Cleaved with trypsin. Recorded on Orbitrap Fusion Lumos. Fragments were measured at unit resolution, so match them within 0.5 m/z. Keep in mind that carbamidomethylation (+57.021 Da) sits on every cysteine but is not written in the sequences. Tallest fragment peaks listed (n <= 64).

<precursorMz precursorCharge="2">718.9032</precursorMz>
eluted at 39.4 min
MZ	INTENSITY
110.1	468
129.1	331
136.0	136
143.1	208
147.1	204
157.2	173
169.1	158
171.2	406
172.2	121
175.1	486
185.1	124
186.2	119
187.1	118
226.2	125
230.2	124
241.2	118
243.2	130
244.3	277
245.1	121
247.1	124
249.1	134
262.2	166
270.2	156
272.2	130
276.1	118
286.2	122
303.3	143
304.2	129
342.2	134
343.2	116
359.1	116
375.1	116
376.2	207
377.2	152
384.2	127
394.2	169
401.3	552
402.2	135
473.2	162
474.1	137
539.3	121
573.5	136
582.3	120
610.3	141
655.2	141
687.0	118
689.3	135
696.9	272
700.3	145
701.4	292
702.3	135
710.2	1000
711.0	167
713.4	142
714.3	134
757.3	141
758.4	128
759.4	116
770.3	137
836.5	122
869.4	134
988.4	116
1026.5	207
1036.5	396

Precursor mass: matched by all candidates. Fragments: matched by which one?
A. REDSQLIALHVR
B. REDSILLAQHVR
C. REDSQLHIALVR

B, namely REDSILLAQHVR. Matches among the b and y ions: 6 for A, 10 for B and 5 for C.

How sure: confident
Matched peaks:
175.1,y1
539.3,y4
610.3,y5
836.5,y7
1036.5,y9
286.2,b2
401.3,b3
1026.5,b9
394.2,y3-17
384.2,b3-17
129.1,a1
710.2,precursor-18^2
110.1,H immonium
402.2,b3 M+1